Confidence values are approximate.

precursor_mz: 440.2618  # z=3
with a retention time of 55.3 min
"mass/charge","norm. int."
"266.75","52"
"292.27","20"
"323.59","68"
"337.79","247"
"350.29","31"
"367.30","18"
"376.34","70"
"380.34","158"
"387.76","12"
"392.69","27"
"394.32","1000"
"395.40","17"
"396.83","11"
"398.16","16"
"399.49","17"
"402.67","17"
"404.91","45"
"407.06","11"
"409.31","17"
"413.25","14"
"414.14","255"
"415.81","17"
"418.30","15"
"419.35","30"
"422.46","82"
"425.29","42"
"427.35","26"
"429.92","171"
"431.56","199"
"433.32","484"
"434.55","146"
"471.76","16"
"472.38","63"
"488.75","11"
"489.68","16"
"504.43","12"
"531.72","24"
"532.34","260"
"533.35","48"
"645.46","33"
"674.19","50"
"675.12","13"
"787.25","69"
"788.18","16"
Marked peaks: 376.34 [y1+ +K[+229.1629]]; 433.32 [y2+ +G]; 532.34 [y3+ +V]; 266.75 [y3++]; 645.46 [y4+ +L]; 674.19 [b3+ +[+229.1629]-HC[+57.0215]F]; 337.79 [b3++]; 787.25 [b4+ +L]; 394.32 [b4++]; 472.38 [b6++ +VG]; 533.35 [y3+ iso1]; 675.12 [b3+ iso1]; 788.18 [b4+ iso1]
Peptide: [+229.1629]-HC[+57.0215]FLVGK[+229.1629] (confident, 99%)
Modifications: a TMT 6/10/11-plex tag on the N-terminus, carbamidomethylation on C2 and a TMT 6/10/11-plex tag on K7; Chemical formula: C55[13C]8H101N13[15N]2O13S; Matched intensity: 61%; Measured neutral mass: 1317.764 Da; Order not fixed by the main ion series: H1-F3

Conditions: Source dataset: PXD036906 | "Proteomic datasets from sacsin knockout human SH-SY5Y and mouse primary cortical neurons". The sample comes from Mus musculus. The protease used was trypsin. Fragmentation mode: CID. MS2 resolution: low (0.5 m/z tolerance).